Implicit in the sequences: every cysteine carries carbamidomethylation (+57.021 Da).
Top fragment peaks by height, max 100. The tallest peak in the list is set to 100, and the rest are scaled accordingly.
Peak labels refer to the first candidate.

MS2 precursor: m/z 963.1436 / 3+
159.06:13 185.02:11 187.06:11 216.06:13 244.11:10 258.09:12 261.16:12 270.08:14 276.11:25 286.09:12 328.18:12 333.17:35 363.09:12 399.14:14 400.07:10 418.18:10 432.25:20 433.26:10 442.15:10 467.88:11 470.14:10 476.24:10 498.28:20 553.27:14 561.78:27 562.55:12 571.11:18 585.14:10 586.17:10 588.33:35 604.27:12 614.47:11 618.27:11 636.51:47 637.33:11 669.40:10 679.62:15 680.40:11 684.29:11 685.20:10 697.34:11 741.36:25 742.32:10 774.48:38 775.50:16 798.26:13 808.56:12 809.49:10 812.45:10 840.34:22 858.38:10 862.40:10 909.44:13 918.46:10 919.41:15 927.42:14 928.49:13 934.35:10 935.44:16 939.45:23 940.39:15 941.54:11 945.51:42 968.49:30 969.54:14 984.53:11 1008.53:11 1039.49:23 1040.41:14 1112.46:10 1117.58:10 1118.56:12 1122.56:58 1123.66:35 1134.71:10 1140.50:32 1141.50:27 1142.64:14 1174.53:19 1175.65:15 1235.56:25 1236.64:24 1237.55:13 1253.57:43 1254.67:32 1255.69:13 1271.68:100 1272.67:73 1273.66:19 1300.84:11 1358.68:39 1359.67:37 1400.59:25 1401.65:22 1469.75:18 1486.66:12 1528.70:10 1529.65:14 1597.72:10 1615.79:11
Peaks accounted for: y2 (333.17); y3 (432.25); y5 (588.33); y6 (774.48); y9 (1117.58); y10 (1174.53); y11 (1271.68); y11 2+ (636.51); y12 (1358.68); y13 (1486.66); b4 (418.18); b5 (604.27); b6 (741.36); b7 (798.26); b9 (968.49); b10 (1039.49); b11 (1140.50); b12 (1253.57); b14 (1528.70); b15 (1615.79); y8-H2O (984.53); b11-H2O (1122.56); b15-H2O (1597.72); b15 2+ or y14-H2O 2+ (808.56); b12-H2O or y22 2+ (1235.56); immonium W (159.06); b6 13C (742.32); y6 13C (775.50); b9 13C (969.54); b10 13C (1040.41); b11-H2O 13C (1123.66); b11 13C (1141.50); y10 13C (1175.65); b12 13C (1254.67); y11 13C (1272.67); y12 13C (1359.67)
Peptide call: TSQTWHGGIATIFQSPGDEVWGVVWK isolated at M+1 - very likely, 85%
Modifications: none | Chemical formula: C134H192N34O38 | Calculated monoisotopic mass: 2885.4137 Da | Source protein: Gamma-glutamylcyclotransferase (GGCT, O75223) | Location: 60-85 | Species: Homo sapiens | Stretches of unproven order: T1-T4, G8-I9, D18-V20, G22-V23, W25-K26

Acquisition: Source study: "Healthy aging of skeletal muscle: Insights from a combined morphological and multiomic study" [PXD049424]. organism=Homo sapiens. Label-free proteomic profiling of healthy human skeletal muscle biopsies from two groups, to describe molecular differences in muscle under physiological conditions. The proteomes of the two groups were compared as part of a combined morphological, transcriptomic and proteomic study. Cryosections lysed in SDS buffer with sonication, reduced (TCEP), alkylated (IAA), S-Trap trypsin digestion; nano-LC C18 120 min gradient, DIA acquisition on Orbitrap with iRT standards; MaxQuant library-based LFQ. The sample: material: skeletal muscle biopsy; clinical group: healthy (no neuromuscular disorder); extract: whole tissue protein lysate, tryptic digest. Peptides were generated by digestion with trypsin. The peptide ions were fragmented by HCD; the mass spectrometer was Orbitrap Fusion Lumos. Fragment m/z values are accurate only to about 0.5.